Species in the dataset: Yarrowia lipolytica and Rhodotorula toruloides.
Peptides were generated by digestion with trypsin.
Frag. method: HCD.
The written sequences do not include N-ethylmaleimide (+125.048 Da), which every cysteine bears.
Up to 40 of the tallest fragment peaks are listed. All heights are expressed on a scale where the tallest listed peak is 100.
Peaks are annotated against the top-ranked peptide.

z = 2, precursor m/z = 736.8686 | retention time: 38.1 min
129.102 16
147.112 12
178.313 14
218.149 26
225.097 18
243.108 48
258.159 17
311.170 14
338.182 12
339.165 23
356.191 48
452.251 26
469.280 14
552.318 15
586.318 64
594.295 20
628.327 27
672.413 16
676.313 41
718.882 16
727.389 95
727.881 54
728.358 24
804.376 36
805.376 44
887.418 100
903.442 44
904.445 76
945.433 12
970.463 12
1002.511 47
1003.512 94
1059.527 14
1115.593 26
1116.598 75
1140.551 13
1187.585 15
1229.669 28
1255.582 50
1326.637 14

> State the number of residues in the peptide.
Residues: 13.

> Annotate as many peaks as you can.
129.10 (y1-H2O), 147.11 (y1), 218.15 (y2), 258.16 (a2), 586.32 (y6), 594.30 (y11 2+), 728.36 (precursor-NH3 2+), 887.42 (b7), 970.46 (y9-H2O), 1059.53 (y10), 1140.55 (b10), 1187.59 (y11), 1255.58 (b11), 1326.64 (b12)

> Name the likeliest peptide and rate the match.
WVQAMRDPGVDAK (99%)
Probable co-eluting peptide: QNIIVVQGSYHGR, 2+, precursor 735.89. Ions: 243.11 (b2), 356.19 (b3), 469.28 (b4), 676.31 (y6), 804.38 (y7), 903.44 (y8), 1002.51 (y9), 1115.59 (y10)